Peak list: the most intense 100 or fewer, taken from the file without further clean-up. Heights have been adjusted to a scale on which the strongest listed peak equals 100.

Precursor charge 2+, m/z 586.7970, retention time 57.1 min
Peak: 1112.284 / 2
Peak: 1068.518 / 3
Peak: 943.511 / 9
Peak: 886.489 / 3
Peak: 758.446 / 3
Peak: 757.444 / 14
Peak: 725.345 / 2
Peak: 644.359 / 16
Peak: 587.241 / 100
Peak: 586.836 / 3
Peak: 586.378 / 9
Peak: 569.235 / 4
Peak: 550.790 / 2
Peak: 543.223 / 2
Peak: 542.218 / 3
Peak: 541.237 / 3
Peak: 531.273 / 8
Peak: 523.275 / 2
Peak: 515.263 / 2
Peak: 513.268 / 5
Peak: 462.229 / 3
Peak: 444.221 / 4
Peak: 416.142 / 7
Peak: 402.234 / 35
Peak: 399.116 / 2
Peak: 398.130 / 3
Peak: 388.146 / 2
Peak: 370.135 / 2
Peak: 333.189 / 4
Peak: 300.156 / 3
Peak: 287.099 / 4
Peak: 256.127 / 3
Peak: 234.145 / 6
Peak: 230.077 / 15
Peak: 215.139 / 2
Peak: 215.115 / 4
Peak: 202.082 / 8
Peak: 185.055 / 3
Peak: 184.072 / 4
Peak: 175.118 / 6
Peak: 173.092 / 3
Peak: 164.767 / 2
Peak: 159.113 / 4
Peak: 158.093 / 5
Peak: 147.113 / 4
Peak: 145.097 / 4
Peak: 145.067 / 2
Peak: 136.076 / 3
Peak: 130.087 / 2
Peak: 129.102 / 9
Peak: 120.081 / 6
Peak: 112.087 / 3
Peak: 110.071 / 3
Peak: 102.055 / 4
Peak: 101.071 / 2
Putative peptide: NDGEILEPASK, probability 0.90
Mods: none
Formula: C49H81N13O20
Precursor error: +6.3 ppm
Explained intensity: 45%
Cleavages seen: 8 of 10
Protein: Probable electron transfer flavoprotein-ubiquinone oxidoreductase, mitochondrial (CIR2, Q08822)
Residues: 502-512
Organism: Saccharomyces cerevisiae
Precursor neutral mass: 1171.579 Da
Stretches of unproven order: N1-D2, P8-A9
Labelled peaks: 102.055 is immonium E; 129.102 is y1-H2O; 130.087 is y1-NH3; 147.113 is y1; 202.082 is a2; 230.077 is b2; 234.145 is y2; 256.127 is internal PAS; 287.099 is b3; 300.156 is internal GEI; 388.146 is a4; 398.130 is b4-H2O; 399.116 is b4-NH3; 402.234 is y4; 416.142 is b4; 513.268 is y5-H2O; 531.273 is y5; 644.359 is y6; 757.444 is y7; 758.446 is y7 13C; 886.489 is y8; 943.511 is y9

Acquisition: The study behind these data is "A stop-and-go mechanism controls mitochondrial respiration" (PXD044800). The sample comes from Saccharomyces cerevisiae. Digestion protease: trypsin. Acquired on Orbitrap Exploris 480.